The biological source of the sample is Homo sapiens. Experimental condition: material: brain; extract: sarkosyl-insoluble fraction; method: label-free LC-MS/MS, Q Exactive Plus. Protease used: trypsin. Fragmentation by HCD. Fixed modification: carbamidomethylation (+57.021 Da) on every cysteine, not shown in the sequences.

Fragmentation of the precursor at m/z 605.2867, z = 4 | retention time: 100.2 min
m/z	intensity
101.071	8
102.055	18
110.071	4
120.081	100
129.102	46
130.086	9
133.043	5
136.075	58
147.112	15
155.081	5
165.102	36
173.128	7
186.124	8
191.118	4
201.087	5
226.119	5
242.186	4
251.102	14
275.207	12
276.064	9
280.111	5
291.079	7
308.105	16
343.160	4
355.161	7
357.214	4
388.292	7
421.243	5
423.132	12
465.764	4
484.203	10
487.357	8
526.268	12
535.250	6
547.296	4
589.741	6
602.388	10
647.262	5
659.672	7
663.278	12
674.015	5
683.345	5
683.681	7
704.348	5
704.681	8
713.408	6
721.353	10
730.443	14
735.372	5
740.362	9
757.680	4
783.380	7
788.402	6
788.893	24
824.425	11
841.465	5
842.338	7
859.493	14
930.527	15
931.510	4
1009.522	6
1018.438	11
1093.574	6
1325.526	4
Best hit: FCDYGKAPGAEEYAQ(deam)QDVLKK
Reliability: firm
Theoretical neutral mass: 2417.1209 Da; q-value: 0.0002; From protein: 2',3'-cyclic-nucleotide 3'-phosphodiesterase (CNP, P09543); Organism: Homo sapiens; Neutral mass: 2417.118 Da; Residues whose order the peaks leave open: Y4-K6, G9-E12
Fragment annotation: 101.07: imm. Q, 102.06: imm. E, 120.08: imm. F, 129.10: y1-H2O, 130.09: y1-NH3, 133.04: imm. C(cam), 136.08: imm. Y, 147.11: y1, 155.08: internal PG, 186.12: internal GK, 201.09: internal AE, 226.12: internal APG, 242.19: internal LK, 275.21: y2, 276.06: internal CD, 280.11: a2, 308.11: b2, 343.16: internal QDV, 355.16: internal PGAE, 357.21: y6-NH3++, 388.29: y3, 421.24: y7-H2O++, 423.13: b3, 465.76: y8++, 484.20: internal PGAEE, 487.36: y4, 526.27: y14+++, 547.30: y9++, 589.74: b11-H2O++, 602.39: y5, 647.26: internal PGAEEY, 663.28: b12++, 704.35: y19+++, 704.68: y19+++ isotope, 713.41: y6-NH3, 730.44: y6, 740.36: y13++, 757.68: y20+++, 788.89: y14++, 824.43: y15++, 841.47: y7-H2O, 842.34: b7, 859.49: y7, 930.53: y8, 1093.57: y9, 1325.53: b12